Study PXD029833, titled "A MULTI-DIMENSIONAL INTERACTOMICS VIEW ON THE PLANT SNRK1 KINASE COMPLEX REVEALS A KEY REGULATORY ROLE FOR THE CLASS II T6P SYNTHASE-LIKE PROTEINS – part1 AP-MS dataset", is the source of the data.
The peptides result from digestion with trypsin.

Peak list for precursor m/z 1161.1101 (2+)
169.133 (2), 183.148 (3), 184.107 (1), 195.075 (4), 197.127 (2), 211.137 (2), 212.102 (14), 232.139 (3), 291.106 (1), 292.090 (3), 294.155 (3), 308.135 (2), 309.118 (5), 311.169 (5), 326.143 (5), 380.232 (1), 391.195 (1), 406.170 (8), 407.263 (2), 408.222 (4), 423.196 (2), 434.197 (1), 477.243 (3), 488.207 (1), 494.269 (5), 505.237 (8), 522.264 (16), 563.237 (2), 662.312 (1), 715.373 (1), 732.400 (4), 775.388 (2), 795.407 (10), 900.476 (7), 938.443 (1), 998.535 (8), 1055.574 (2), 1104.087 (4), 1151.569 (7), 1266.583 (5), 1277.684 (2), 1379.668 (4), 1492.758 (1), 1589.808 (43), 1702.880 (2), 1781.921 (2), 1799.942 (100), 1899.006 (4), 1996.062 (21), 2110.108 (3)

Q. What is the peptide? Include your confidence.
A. NPNPVPIPLIDVNYLVESDGR
Probability: 0.99
Also possible: none close

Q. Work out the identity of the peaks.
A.
- y2, 232.139
- y4, 434.197
- y5, 563.237
- y6, 662.312
- y7, 775.388
- y8, 938.443
- y10, 1151.569
- y11, 1266.583
- y12, 1379.668
- y13, 1492.758
- y14, 1589.808
- y14²⁺, 795.407
- y15, 1702.880
- y16, 1799.942
- y16²⁺, 900.476
- y17, 1899.006
- y18, 1996.062
- y18²⁺, 998.535
- y19, 2110.108
- y20²⁺, 1104.087
- b2, 212.102
- b3, 326.143
- b4, 423.196
- b5, 522.264
- b7, 732.400
- y16-H2O, 1781.921
- b2-NH3, 195.075
- b3-H2O, 308.135
- b3-NH3, 309.118
- b4-NH3, 406.170
- b5-NH3, 505.237
- b7-NH3, 715.373
- a2, 184.107
- a5, 494.269
- int. PV-CO, 169.133
- int. PV, 197.127
- int. NPV, 311.169
- int. NYL, 391.195
- int. PVPI, 407.263
- int. PNPV, 408.222

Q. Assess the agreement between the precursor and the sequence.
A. With a calculated m/z of 1161.1104, the error comes to -0.3 ppm.

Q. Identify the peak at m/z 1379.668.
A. The annotation at m/z 1379.668 is y12, which stands for the last 12 residues (IDVNYLVESDGR), charge 1+.

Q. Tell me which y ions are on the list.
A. y2, y4, y5, y6, y7, y8, y10, y11, y12, y13, y14, y15, y16, y17, y18, y19 and y20.